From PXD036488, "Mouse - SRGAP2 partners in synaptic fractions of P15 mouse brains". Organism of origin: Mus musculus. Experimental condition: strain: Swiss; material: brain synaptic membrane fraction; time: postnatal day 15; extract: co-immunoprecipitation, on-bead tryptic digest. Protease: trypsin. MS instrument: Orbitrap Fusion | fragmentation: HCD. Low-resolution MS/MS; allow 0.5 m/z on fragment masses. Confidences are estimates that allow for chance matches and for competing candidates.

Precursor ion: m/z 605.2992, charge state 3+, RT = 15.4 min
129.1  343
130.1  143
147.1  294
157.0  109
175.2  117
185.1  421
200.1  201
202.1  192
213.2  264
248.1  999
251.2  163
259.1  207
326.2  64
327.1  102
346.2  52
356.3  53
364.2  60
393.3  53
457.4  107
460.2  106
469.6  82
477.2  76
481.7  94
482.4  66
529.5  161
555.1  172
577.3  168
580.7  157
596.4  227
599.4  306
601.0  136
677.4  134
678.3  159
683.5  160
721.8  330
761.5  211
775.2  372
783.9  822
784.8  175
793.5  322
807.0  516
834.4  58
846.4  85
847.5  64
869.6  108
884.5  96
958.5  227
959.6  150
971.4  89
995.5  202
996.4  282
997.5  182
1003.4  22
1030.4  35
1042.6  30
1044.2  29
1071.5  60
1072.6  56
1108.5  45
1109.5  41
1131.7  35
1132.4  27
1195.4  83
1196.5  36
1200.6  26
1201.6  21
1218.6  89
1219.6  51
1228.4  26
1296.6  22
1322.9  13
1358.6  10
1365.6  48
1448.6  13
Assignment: SNGLSHSWSERIPDTK 0.99
Formula: C77H120N24O27; Theoretical neutral mass: 1812.8755 Da; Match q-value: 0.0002; Source protein: Disintegrin and metalloproteinase domain-containing protein 22 (Adam22, Q9R1V6); Location: 802-817; Order taken from the database: S1-N2, S5-H6, W8-I12, P13-D14
Assigned peaks: 147.1 (y1), 248.1 (y2), 460.2 (y4), 1131.7 (y9), 1218.6 (y10), 721.8 (y12++), 481.7 (y12+++), 807.0 (y14++), 202.1 (b2), 259.1 (b3), 596.4 (b6), 783.9 (b14++), 834.4 (b15++), 129.1 (y1-H2O), 346.2 (y3-NH3), 1200.6 (y10-H2O), 601.0 (y10-H2O++), 185.1 (b2-NH3), 678.3 (y11++ or b12++), 599.4 (p-H2O+++), 1219.6 (y10 M+1)